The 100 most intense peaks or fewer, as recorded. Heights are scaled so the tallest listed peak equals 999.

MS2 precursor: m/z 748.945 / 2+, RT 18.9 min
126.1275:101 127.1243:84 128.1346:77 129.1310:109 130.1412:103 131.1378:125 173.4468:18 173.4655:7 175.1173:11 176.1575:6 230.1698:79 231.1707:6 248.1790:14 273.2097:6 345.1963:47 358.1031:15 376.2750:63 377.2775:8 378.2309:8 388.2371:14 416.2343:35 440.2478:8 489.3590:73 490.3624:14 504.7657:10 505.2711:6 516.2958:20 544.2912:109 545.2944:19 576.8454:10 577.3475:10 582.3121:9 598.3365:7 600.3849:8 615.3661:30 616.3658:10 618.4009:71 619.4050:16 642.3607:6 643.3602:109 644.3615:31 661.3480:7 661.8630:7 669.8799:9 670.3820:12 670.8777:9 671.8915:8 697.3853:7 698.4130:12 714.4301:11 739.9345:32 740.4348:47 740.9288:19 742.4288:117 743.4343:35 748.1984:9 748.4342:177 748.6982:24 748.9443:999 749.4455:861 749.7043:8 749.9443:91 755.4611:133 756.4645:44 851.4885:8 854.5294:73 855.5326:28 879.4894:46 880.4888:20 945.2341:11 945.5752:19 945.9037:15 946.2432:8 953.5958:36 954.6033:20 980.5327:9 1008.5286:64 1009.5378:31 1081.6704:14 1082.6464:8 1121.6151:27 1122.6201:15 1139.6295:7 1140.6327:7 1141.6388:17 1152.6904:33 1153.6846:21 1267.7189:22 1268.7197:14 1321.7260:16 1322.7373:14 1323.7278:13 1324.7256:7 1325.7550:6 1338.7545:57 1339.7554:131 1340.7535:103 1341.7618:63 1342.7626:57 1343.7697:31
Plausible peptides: {"[TMT6plex]-DAQVVHELK[TMT6plex]": "99%"}
Modified residues: a TMT 6/10/11-plex tag on the N-terminus and a TMT 6/10/11-plex tag on K9; Formula: C61[13C]8H115N15[15N]2O19; Theoretical neutral mass: 1495.8764 Da; Explained intensity: 80%; Measured neutral mass: 1495.875 Da; Order not fixed by the main ion series: none
Peak identities:
376.2750 y(1) +K[TMT6plex]
489.3590 y(2) +L
618.4009 y(3) +E
755.4611 y(4) +H
378.2309 y(4)^2
854.5294 y(5) +V
953.5958 y(6) +V
1152.6904 y(8) +AQ
576.8454 y(8)^2
345.1963 b(1) +[TMT6plex]-D
416.2343 b(2) +A
544.2912 b(3) +Q
643.3602 b(4) +V
742.4288 b(5) +V
879.4894 b(6) +H
440.2478 b(6)^2
1008.5286 b(7) +E
504.7657 b(7)^2
1121.6151 b(8) +L
600.3849 y(3)-H2O
388.2371 a(2)
516.2958 a(3)
615.3661 a(4)
714.4301 a(5)
851.4885 a(6)
980.5327 a(7)
739.9345 precursor-H2O^2
740.4348 precursor-NH3^2
748.9443 precursor^2
230.1698 intact tag
126.1275 tag reporter
127.1243 tag reporter
128.1346 tag reporter
129.1310 tag reporter
130.1412 tag reporter
131.1378 tag reporter
231.1707 intact tag M+1
377.2775 y(1) M+1
490.3624 y(2) M+1
505.2711 b(7)^2 M+1
545.2944 b(3) M+1
577.3475 y(8)^2 M+1
616.3658 a(4) M+1
619.4050 y(3) M+1
644.3615 b(4) M+1
743.4343 b(5) M+1
749.4455 precursor^2 M+1
749.9443 precursor^2 M+2
756.4645 y(4) M+1
855.5326 y(5) M+1
880.4888 b(6) M+1
954.6033 y(6) M+1
1009.5378 b(7) M+1
1122.6201 b(8) M+1
1153.6846 y(8) M+1

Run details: The sample was taken from Arabidopsis thaliana. Sample conditions: material: seedling. The sample was digested using trypsin. Precursors were fragmented using HCD; instrument: Q Exactive.